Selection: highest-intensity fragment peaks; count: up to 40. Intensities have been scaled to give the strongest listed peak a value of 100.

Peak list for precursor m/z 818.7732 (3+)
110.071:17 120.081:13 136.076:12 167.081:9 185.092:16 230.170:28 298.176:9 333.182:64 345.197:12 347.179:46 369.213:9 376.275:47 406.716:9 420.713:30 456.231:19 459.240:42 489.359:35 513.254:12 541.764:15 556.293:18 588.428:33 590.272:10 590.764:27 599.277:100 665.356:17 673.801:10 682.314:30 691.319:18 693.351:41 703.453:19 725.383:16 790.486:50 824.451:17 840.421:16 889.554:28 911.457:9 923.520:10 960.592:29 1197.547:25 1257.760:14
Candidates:
* [TMT6plex]-DNPHFANGDPSIAVSDVLK[TMT6plex]	99%
Mods: a TMT 6/10/11-plex tag on the N-terminus and a TMT 6/10/11-plex tag on K19 | Molecular formula: C103[13C]8H174N26[15N]2O34 | Theoretical neutral mass: 2453.2956 Da | Share of listed intensity explained: 86% | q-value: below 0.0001
Assignments: {"110.07": "immonium H", "120.08": "immonium F", "167.08": "internal PS-H2O", "185.09": "internal PS", "230.17": "intact tag", "298.18": "internal PSI", "345.20": "b1", "347.18": "b4 2+", "369.21": "internal PSIA", "376.28": "y1", "420.71": "b5 2+", "456.23": "b6 2+", "459.24": "b2", "489.36": "y2", "513.25": "b7 2+", "541.76": "b8 2+", "556.29": "b3", "588.43": "y3", "590.27": "b9-H2O 2+", "590.76": "b9-NH3 2+", "599.28": "b9 2+", "665.36": "a4", "682.31": "b11-H2O 2+", "691.32": "b11 2+", "693.35": "b4", "703.45": "y4", "790.49": "y5", "840.42": "b5", "889.55": "y6", "911.46": "b6", "960.59": "y7", "1197.55": "b9", "1257.76": "y10"}

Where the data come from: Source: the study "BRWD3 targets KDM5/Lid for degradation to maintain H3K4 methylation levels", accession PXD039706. The sample was obtained from Drosophila melanogaster. Sample details: material: embryos; time: 18-24 h after egg laying; extract: anti-HA immunoprecipitation; mixed conditions: BRWD3-HA IP and Oregon-R control IP, 3 replicates each. The enzyme used for digestion was trypsin. Instrument: Orbitrap Fusion (fragmentation by HCD).